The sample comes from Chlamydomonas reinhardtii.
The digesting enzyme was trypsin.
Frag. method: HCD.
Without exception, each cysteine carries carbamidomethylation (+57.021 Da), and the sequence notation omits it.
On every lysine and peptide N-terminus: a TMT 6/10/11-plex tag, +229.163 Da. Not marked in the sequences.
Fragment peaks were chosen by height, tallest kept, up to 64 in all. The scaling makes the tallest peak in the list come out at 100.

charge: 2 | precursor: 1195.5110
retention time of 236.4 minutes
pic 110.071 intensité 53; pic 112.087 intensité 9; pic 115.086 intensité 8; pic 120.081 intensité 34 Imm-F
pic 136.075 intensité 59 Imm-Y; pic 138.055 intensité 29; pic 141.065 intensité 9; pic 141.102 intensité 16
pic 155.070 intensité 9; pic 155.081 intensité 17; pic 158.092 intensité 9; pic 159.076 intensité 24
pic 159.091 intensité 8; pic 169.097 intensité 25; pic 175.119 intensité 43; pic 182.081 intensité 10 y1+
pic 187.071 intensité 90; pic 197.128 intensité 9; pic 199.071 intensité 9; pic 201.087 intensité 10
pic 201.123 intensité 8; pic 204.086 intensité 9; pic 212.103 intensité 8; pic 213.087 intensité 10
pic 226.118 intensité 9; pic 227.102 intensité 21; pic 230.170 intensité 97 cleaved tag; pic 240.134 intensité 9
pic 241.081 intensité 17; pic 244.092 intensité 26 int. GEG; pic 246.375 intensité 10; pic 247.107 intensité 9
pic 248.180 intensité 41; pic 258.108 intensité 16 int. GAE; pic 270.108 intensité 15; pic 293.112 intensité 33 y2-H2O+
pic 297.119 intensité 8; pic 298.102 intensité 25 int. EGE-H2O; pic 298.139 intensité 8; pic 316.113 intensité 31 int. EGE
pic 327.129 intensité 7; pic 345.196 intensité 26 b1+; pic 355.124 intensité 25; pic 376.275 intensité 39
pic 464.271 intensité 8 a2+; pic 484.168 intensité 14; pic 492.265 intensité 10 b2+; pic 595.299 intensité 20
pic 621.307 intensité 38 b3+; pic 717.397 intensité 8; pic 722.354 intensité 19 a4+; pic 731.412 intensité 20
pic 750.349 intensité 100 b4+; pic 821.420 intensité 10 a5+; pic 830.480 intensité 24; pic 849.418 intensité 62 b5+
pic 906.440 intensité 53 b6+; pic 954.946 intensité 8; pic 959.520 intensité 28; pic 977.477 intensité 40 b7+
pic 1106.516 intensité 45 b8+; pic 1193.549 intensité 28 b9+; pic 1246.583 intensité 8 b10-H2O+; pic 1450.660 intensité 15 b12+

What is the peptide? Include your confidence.
DFEEVGAESAEGAGEGEGEEY
ID confidence: 90%

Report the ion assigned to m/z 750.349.
m/z 750.349 is identified as b4+, representing the first 4 residues (DFEE), charge 1+.

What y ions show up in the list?
y1.

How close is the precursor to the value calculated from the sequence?
The m/z calculates to 1195.5033, so the error is +6.4 ppm.

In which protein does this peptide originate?
Tubulin alpha-2 chain (TUBA2, P09205), residues 431 to 451; the same sequence is also encoded elsewhere (other genes: 2).